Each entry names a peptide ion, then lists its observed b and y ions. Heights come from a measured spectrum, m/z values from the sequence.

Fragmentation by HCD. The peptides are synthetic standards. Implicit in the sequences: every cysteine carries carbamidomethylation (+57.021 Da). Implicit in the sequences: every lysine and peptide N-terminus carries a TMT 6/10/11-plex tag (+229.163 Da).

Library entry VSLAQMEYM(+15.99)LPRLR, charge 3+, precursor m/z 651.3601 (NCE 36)
175.119   83 = y1+
271.182   19 = y4++
288.203   16 = y2+
327.724   13 = y5++
329.239   33 = b1+
401.242   2 = y6++
416.271   24 = b2+
444.304   2 = y3+
482.773   22 = y7++
529.355   60 = b3+
541.357   29 = y4+
547.295   2 = y8++
600.392   88 = b4+
612.815   2 = y9++
654.441   11 = y5+
712.363   3 = y11++
728.450   100 = b5+
768.905   2 = y12++
812.421   7 = y13++
832.939   4 = b12++
859.491   22 = b6+
889.481   5 = b13++
964.540   2 = y7+
988.534   34 = b7+
1151.597   4 = b8+

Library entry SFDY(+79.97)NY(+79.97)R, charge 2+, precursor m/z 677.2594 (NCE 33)
175.119   48 = y1+
317.202   36 = b1+
418.149   14 = y2+
464.271   17 = b2+
519.162   2 = y6++
532.192   5 = y3+
579.298   100 = b3+
775.221   64 = y4+
822.327   13 = b4+
890.248   11 = y5+
936.370   23 = b5+
1037.317   16 = y6+
1179.400   20 = b6+

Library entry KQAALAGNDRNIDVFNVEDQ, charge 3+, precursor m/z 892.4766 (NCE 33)
147.076   55 = y1+
262.103   59 = y2+
294.218   3 = b1++
358.247   9 = b2++
391.146   12 = y3+
393.766   17 = b3++
429.284   34 = b4++
485.826   31 = b5++
490.214   7 = y4+
521.345   22 = b6++
549.855   7 = b7++
587.428   9 = b1+
604.257   2 = y5+
606.877   5 = b8++
664.390   19 = b9++
715.487   3 = b2+
742.441   9 = b10++
751.326   2 = y6+
786.524   3 = b3+
799.462   9 = b11++
856.004   9 = b12++
857.561   5 = b4+
913.518   100 = b13++
963.052   41 = b14++
970.645   5 = b5+
1036.586   38 = b15++
1041.682   2 = b6+
1093.608   90 = b16++
1143.142   17 = b17++
1207.663   16 = b18++
1265.177   10 = b19++
1327.773   5 = b9+

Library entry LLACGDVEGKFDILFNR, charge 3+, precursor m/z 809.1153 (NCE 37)
175.119   50 = y1+
289.162   12 = y2+
343.254   97 = b1+
436.230   12 = y3+
456.338   57 = b2+
527.375   38 = b3+
549.314   15 = y4+
641.379   3 = y8++
662.398   100 = y5+
669.890   24 = y9++
687.406   14 = b4+
734.411   8 = y10++
744.428   5 = b5+
751.426   12 = b10++
777.425   11 = y6+
783.946   31 = y11++
824.960   3 = b11++
841.459   3 = y12++
859.455   69 = b6+
869.970   8 = y13++
882.474   65 = b12++
924.494   15 = y7+
939.016   12 = b13++
949.985   9 = y14++
958.523   11 = b7+
985.504   14 = y15++
995.558   7 = b14++
1042.046   16 = y16++
1087.566   15 = b8+
1126.114   9 = b16++
1144.587   5 = b9+
1338.773   9 = y9+
1467.816   5 = y10+
1566.884   3 = y11+
1738.932   5 = y13+

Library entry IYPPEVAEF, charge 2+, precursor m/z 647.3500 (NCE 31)
166.086   8 = y1+
295.129   2 = y2+
343.254   6 = b1+
506.318   35 = b2+
603.370   5 = b3+
788.383   1 = y7+
829.466   100 = b5+
928.534   29 = b6+
999.571   17 = b7+
1128.614   4 = b8+

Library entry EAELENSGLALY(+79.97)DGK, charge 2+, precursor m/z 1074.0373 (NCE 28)
359.213   17 = b1+
376.276   14 = y1+
430.250   10 = b2+
433.297   100 = y2+
548.324   9 = y3+
559.292   21 = b3+
672.377   13 = b4+
791.354   13 = y4+
801.419   28 = b5+
904.438   14 = y5+
915.462   13 = b6+
975.475   23 = y6+
1002.494   13 = b7+
1059.516   7 = b8+
1088.559   6 = y7+
1145.581   15 = y8+
1172.600   18 = b9+
1232.613   13 = y9+
1243.637   16 = b10+
1346.656   11 = y10+
1356.721   9 = b11+
1588.782   8 = y12+
1714.777   30 = b13+
1788.862   9 = y14+

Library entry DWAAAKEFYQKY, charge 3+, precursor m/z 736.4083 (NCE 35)
345.197   100 = b1+
531.276   32 = b2+
539.339   31 = y2+
551.326   30 = b6++
602.314   39 = b3+
615.848   52 = b7++
667.398   32 = y3+
673.351   27 = b4+
689.382   36 = b8++
732.419   18 = y7++
744.388   22 = b5+
767.937   20 = y8++
770.914   18 = b9++
803.456   24 = y9++
830.461   26 = y4+
834.943   21 = b10++
838.974   26 = y10++
932.014   41 = y11++
977.529   22 = y5+
1106.572   16 = y6+
1230.688   5 = b7+
1377.757   4 = b8+
1534.867   3 = y8+

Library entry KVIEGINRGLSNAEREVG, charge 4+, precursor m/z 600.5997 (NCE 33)
294.218   55 = b1++
343.752   89 = b2++
400.294   100 = b3++
456.962   39 = b8+++
460.251   39 = y4+
464.815   76 = b4++
493.326   45 = b5++
549.868   48 = b6++
580.689   41 = b12+++
604.368   70 = b13+++
606.889   34 = b7++
647.383   77 = b14+++
660.331   30 = y6+
736.384   76 = y14++
774.374   31 = y7+
800.906   90 = y15++
857.448   80 = y16++
861.406   54 = y8+
906.982   35 = y17++
1031.512   48 = y10+

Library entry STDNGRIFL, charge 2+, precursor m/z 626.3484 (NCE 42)
132.102   6 = y1+
279.170   25 = y2+
317.202   28 = b1+
418.250   20 = b2+
430.725   68 = b6++
487.267   5 = b7++
533.277   100 = b3+
560.801   11 = b8++
605.377   8 = y5+
647.320   23 = b4+
704.341   32 = b5+
719.420   70 = y6+
834.447   7 = y7+
935.495   10 = y8+

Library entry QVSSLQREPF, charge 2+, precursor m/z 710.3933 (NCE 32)
166.086   10 = y1+
263.139   52 = y2+
358.229   56 = b1+
457.297   32 = b2+
514.806   59 = b7++
544.329   16 = b3+
548.283   8 = y4+
579.327   100 = b8++
627.854   17 = b9++
631.361   34 = b4+
676.341   9 = y5+
744.445   38 = b5+
789.425   8 = y6+
872.504   25 = b6+
876.457   13 = y7+
963.489   55 = y8+
1028.605   3 = b7+
1062.558   67 = y9+
1157.648   5 = b8+

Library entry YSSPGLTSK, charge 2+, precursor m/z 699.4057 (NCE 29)
376.276   20 = y1+
393.234   50 = b1+
416.260   2 = y6++
463.308   18 = y2+
480.266   34 = b2+
564.355   18 = y3+
567.298   81 = b3+
721.372   8 = b5+
734.461   8 = y5+
831.514   100 = y6+
834.456   16 = b6+
918.546   25 = y7+
935.504   13 = b7+
1005.578   53 = y8+
1022.536   6 = b8+

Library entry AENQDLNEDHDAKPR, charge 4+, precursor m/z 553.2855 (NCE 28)
272.172   3 = y2+
301.207   9 = b1+
318.189   5 = y6+++
350.737   13 = y4++
356.531   3 = y7+++
399.546   2 = y8+++
408.250   4 = y5++
430.250   19 = b2+
437.560   10 = y9+++
475.255   18 = y10+++
476.780   20 = y6++
513.597   6 = y11+++
534.293   22 = y7++
544.293   23 = b3+
556.283   2 = y12+++
598.815   31 = y8++
646.990   2 = b13+++
655.836   100 = y9++
672.351   7 = b4+
679.341   1 = b14+++
700.467   3 = y4+
712.378   37 = y10++
755.834   4 = b11++
769.892   29 = y11++
787.378   42 = b5+
833.921   2 = y12++
900.462   5 = b6+
1014.505   1 = b7+

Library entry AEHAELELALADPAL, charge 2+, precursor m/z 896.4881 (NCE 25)
203.139   3 = y2+
300.192   76 = y3+
415.219   17 = y4+
430.250   1 = b2+
486.256   3 = y5+
505.261   24 = b7++
561.803   44 = b8++
567.309   2 = b3+
597.322   100 = b9++
599.340   5 = y6+
638.346   1 = b4+
653.864   34 = b10++
670.377   3 = y7+
689.382   16 = b11++
746.388   3 = y14++
746.896   71 = b12++
767.389   4 = b5+
795.422   8 = b13++
880.473   7 = b6+
1009.515   9 = b7+
1122.599   9 = b8+
1193.636   13 = b9+
1306.720   11 = b10+
1377.758   10 = b11+
1492.785   26 = b12+

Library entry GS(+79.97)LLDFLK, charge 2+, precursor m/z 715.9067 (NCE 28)
287.192   11 = b1+
376.276   54 = y1+
454.190   28 = b2+
489.360   32 = y2+
636.428   100 = y3+
680.358   24 = b4+
751.455   37 = y4+
795.385   58 = b5+
864.539   25 = y5+
942.453   10 = b6+
977.623   54 = y6+
1055.538   16 = b7+